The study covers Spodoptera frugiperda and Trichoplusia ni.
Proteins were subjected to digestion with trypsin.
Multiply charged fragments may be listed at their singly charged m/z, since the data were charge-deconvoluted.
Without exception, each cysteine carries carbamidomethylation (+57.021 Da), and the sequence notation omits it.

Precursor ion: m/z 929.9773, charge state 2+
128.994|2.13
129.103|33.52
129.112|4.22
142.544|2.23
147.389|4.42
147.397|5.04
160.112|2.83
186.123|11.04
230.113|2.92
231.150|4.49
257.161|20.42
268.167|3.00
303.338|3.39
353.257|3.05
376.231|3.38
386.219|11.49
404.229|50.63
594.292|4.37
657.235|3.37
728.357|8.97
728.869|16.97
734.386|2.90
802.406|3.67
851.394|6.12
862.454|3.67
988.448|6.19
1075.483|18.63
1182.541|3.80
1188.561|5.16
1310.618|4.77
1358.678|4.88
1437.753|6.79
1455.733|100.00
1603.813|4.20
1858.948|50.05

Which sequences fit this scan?
1. AGKFPGLLSHQESMTQK | almost certain, 99%

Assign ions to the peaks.
1455.733: y13 | 404.229: b4 | 1858.948: precursor | 129.103: y1-18 | 257.161: b3 | 1075.483: y9 | 386.219: b4-18 | 186.123: int. GK | 728.357: y13(2+) | 988.448: y8 | 851.394: y7 | 1188.561: y10 | 1358.678: y12 | 594.292: y5 | 268.167: int. PGL | 230.113: int. TQ

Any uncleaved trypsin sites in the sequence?
The peptide has 1, after K3.